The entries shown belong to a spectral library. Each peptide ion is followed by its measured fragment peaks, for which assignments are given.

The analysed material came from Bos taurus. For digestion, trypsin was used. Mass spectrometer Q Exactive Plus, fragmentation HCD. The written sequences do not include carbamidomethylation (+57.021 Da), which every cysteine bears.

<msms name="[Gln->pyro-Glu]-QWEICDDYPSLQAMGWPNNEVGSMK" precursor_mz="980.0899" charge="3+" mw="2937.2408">
<mz>129.102 130.065 132.081 133.043 135.398 136.076 147.113 157.097 159.092 167.081 170.060 185.092 187.086 197.129 200.103 212.103 215.139 216.113 242.150 244.110 270.124 274.122 276.065 278.153 280.108 280.164 298.118 298.175 310.103 315.202 326.146 365.185 373.081 375.148 385.152 389.149 391.091 399.166 404.196 422.206 426.234 427.161 455.189 479.266 479.719 488.232 494.242 497.272 504.176 508.151 512.251 521.276 526.159 537.221 540.245 552.315 554.155 554.256 557.282 581.273 589.295 609.261 628.314 633.216 650.316 673.286 681.281 685.334 698.312 700.276 764.364 811.336 815.303 833.319 843.417 851.327 871.415 878.404 890.386 923.438 930.323 957.450 958.435 975.456 978.452 1004.963 1006.474 1050.415 1093.406 1144.508 1161.536 1163.525 1201.542 1218.558 1349.598 1420.636 1531.672 1548.706 1845.863 1846.851</mz>
<intensity>27 168 76 32 17 39 40 16 298 49 19 43 45 30 21 35 19 36 31 32 170 48 58 45 79 39 567 32 61 36 34 47 17 20 16 39 321 93 22 213 168 845 68 27 19 213 31 120 102 23 127 128 71 20 275 16 81 43 35 42 18 24 54 27 43 18 18 46 17 48 65 18 20 25 47 19 59 53 25 46 39 37 60 999 27 17 20 45 20 19 111 21 18 303 117 120 30 42 33 41</intensity>
<annotation>"y1-H2O" "" "" "immonium C(cam)" "" "immonium Y" "y1" "internal VG" "immonium W" "internal PS-H2O" "" "internal PS" "" "" "internal QA" "internal PN" "" "internal GW-CO" "internal LQ" "internal GW" "a2" "internal IC" "internal CD" "y2" "b2-H2O" "internal PSL-H2O" "b2" "internal PSL" "" "" "internal PNN" "y3" "" "internal MGW" "" "internal ICD" "internal CDD" "a3" "y4-H2O" "y4" "internal PSLQ" "b3" "internal PNNE" "" "y9-NH3^2+" "y9^2+" "" "internal PSLQA" "internal ICDD" "" "a4" "y5" "" "" "b4" "" "internal CDDY" "internal PNNEV" "" "y10^2+" "" "" "internal PSLQAM" "" "y6" "" "" "" "" "b5" "y7" "" "b6" "" "" "" "" "y8" "" "y17^2+" "b7" "y9-H2O" "y9-NH3" "y9" "" "y18^2+" "" "" "" "y10-NH3" "y10" "" "y11-NH3" "y11" "y12" "y13" "y14-NH3" "y14" "y17" ""</annotation>
</msms>
Reliability: firm

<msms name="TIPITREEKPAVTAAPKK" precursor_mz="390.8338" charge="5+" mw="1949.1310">
<mz>129.093 129.102 130.086 136.076 141.102 142.123 143.118 145.097 147.113 149.024 169.097 169.133 173.092 183.149 186.634 187.144 211.144 215.139 222.152 226.120 226.155 226.177 244.129 244.165 249.158 257.197 268.165 275.208 277.155 294.852 297.192 308.193 332.193 341.525 348.007 348.206 348.408 354.250 359.873 365.217 369.205 372.217 372.260 374.549 384.221 393.227 398.899 402.225 408.232 416.574 422.215 422.576 422.913 425.907 426.004 427.740 430.252 430.505 431.910 434.756 435.007 441.775 442.253 443.299 463.258 490.282 493.276 498.797 503.313 509.294 511.785 514.336 516.240 520.251 546.990 547.323 547.812 553.816 561.320 602.830 615.383 616.394 644.335 647.363 714.457 726.375 743.404 757.423 854.473 855.464 911.493 925.505</mz>
<intensity>12 241 90 52 47 72 51 50 104 12 72 11 31 175 32 999 42 145 17 23 241 11 28 29 50 15 16 92 15 15 13 37 54 14 39 58 14 31 11 299 16 14 243 35 12 28 30 38 32 28 12 10 31 16 11 39 32 38 31 99 120 30 77 88 16 11 12 73 39 37 49 115 11 15 46 80 11 10 36 11 165 52 17 30 12 45 29 16 31 11 10 12</intensity>
<annotation>"" "y1-H2O" "y1-NH3" "" "internal PA-CO" "" "" "internal TA-CO" "y1" "" "internal PA" "" "internal TA" "internal IP-CO" "y3^2+" "a2" "internal IP" "b2" "y4^2+" "internal TAA-H2O" "internal KP" "" "internal TAA" "" "y5-NH3^2+" "y2-H2O" "internal PAV" "y2" "" "y9^3+" "internal KPA" "y6^2+" "" "" "y16^5+" "y16^5+ iso1" "y16^5+ iso2" "y3-H2O" "" "" "" "" "y3" "" "" "" "" "" "" "" "" "" "" "" "" "" "" "" "" "" "" "y9^2+" "" "y4" "" "" "" "" "" "y14^3+" "" "y5" "internal TREE" "" "y15^3+" "y15^3+ iso1" "" "" "" "" "y6" "" "" "" "y7" "internal PITREE" "" "" "" "" "" ""</annotation>
</msms>
Reliability: firm

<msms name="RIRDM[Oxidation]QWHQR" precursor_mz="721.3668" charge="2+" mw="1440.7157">
<mz>129.102 132.004 135.454 156.949 157.108 175.119 214.082 230.149 248.160 263.311 287.220 303.178 367.245 368.278 384.272 409.266 410.299 426.293 438.653 443.320 444.312 456.207 478.365 513.329 524.299 541.317 598.663 602.313 602.812 611.317 634.310 634.808 637.831 638.330 643.316 646.841 650.337 650.841 657.324 659.350 668.357 671.353 671.847 680.361 680.859 682.346 682.843 685.354 689.244 689.366 691.346 700.358 703.362 703.851 704.353 712.361 754.378 837.408 855.379 901.408 935.418 952.439 1016.436 1186.585 1439.311</mz>
<intensity>17 12 10 47 23 143 21 15 142 10 18 18 23 52 300 15 45 578 12 63 24 13 11 13 57 112 14 51 65 91 21 45 21 25 97 19 14 24 54 107 98 47 209 894 999 13 47 13 19 946 83 88 227 99 127 680 16 135 18 134 15 262 188 14 13</intensity>
<annotation>"" "" "" "" "y1-H2O" "y1" "" "" "" "" "" "y2" "" "" "" "b3-NH3" "" "b3" "" "" "" "" "" "a4" "b4-NH3" "b4" "" "" "" "y9-CH4SO^2+" "b9^2+" "y9-NH3^2+" "" "" "y9^2+" "" "" "" "" "" "" "" "" "" "" "" "" "" "" "precursor-CH4SO^2+" "" "" "" "" "" "precursor-H2O^2+" "y5" "y6-CH4SO" "" "y6" "" "y7-CH4SO" "y7" "" ""</annotation>
</msms>
Reliability: firm

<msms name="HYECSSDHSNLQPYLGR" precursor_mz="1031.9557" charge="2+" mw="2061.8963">
<mz>131.626 136.076 138.066 158.092 162.067 175.119 228.113 232.140 256.108 261.124 273.134 293.113 301.129 328.198 345.224 374.208 412.161 430.172 453.146 499.194 508.287 545.310 562.213 580.286 588.315 590.203 605.341 659.223 677.234 715.389 716.233 716.376 728.244 729.790 733.399 737.357 746.249 764.264 781.296 817.378 846.484 859.844 861.287 864.879 872.893 879.294 881.895 954.421 954.919 960.527 963.426 968.417 986.454 986.947 988.350 1005.431 1013.953 1014.441 1016.351 1022.953 1023.448 1047.559 1085.374 1103.385 1158.452 1159.434 1167.605 1184.617 1193.456 1217.420 1247.611 1299.647 1302.512 1312.505 1321.495 1322.522 1330.510 1347.520 1368.652 1386.677 1430.584 1440.555 1441.550 1455.712 1458.568 1473.708 1615.737 1616.732 1633.744 1718.680 1744.777 1745.769 1762.780 1831.761 1832.732 1833.793 1888.810 1907.821 1925.860 1926.838</mz>
<intensity>27 27 15 21 16 110 46 238 17 28 385 17 684 17 106 18 338 148 24 18 52 16 26 16 60 75 999 19 49 21 14 44 18 25 190 15 23 27 15 47 77 16 36 20 74 324 163 38 53 117 249 18 14 32 33 16 38 79 88 295 431 232 14 48 37 21 27 491 23 57 46 82 27 15 41 23 106 24 14 107 28 43 44 14 305 129 15 30 154 30 44 52 255 29 34 16 18 14 47 42</intensity>
<annotation>"" "immonium Y" "" "y1-NH3" "" "y1" "" "y2" "" "internal PY" "a2" "internal YE" "b2" "y3-NH3" "y3" "internal PYL" "b3-H2O" "b3" "internal YEC" "" "y4" "" "" "" "y5-NH3" "b4" "y5" "b5-H2O" "b5" "" "" "y6-NH3" "" "b12^2+" "y6" "y13^2+" "b6-H2O" "b6" "" "y14^2+" "y7" "b14^2+" "b7-H2O" "" "y15-H2O^2+" "b7" "y15^2+" "y16-H2O^2+" "y16-NH3^2+" "y8" "y16^2+" "" "" "" "" "" "" "" "b8" "precursor-H2O^2+" "precursor-NH3^2+" "y9" "b9-H2O" "b9" "" "" "" "y10" "" "b10" "" "y11" "a11" "b11-H2O" "" "" "b11" "" "" "y12" "a12" "b12-H2O" "b12-NH3" "" "b12" "y13" "y14-H2O" "" "y14" "b14" "y15-H2O" "y15-NH3" "y15" "b15" "" "" "" "y16-H2O" "y16" ""</annotation>
</msms>
Reliability: firm

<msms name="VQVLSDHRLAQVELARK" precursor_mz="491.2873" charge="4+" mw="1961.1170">
<mz>173.128 182.128 183.113 185.165 194.081 200.139 201.123 210.123 211.107 213.159 228.134 244.171 246.156 289.679 299.687 303.677 324.192 327.203 341.225 353.210 359.241 374.251 390.710 397.220 398.571 404.706 405.207 410.713 411.230 435.594 440.934 447.254 454.239 459.586 461.248 462.263 462.516 466.757 479.273 487.335 488.278 496.779 497.280 501.777 502.274 502.616 508.287 510.785 525.268 536.309 539.979 540.310 545.983 546.316 552.307 560.318 560.812 565.809 566.298 572.991 573.321 575.306 579.005 579.338 587.347 588.341 592.367 596.849 597.351 598.365 606.344 610.013 610.344 615.340 615.688 616.016 616.361 616.683 617.381 624.349 624.840 652.382 660.897 680.353 689.372 697.877 715.445 718.405 718.920 752.920 753.417 754.422 761.926 808.398 809.457 809.957 818.468 843.507 1020.556 1430.013</mz>
<intensity>27 77 168 639 144 221 50 37 422 228 884 50 80 38 38 105 34 171 26 47 105 189 36 33 37 27 34 27 33 28 299 27 44 28 146 36 44 31 30 456 89 26 34 26 92 94 224 235 50 46 41 97 279 449 34 30 41 89 256 116 151 32 247 290 30 31 118 226 250 88 96 102 139 33 238 494 714 154 148 187 96 176 907 88 91 250 206 152 154 43 200 202 999 27 32 38 449 94 46 29</intensity>
<annotation>"internal LS-CO" "" "internal LS-H2O" "internal VL-CO" "" "a2" "internal LS" "b2-H2O" "b2-NH3" "internal VL" "b2" "y4^2+" "" "" "y5-H2O^2+" "" "" "b3" "" "" "" "y3" "" "" "" "" "" "" "" "" "y11^3+" "" "" "" "" "" "" "" "y12^3+" "y4" "" "" "" "" "" "" "y13^3+" "" "" "" "" "" "y14^3+" "y14^3+ iso1" "" "b10^2+" "" "" "" "" "" "" "y15^3+" "y15^3+ iso1" "" "" "y10^2+" "" "" "y5-H2O" "" "" "" "b11-H2O^2+" "" "" "" "" "" "b11^2+" "" "y11-NH3^2+" "y11^2+" "" "" "" "y6" "y12^2+" "" "y13-H2O^2+" "y13-NH3^2+" "" "y13^2+" "" "y14-H2O^2+" "y14-NH3^2+" "y14^2+" "y7" "" ""</annotation>
</msms>
Reliability: firm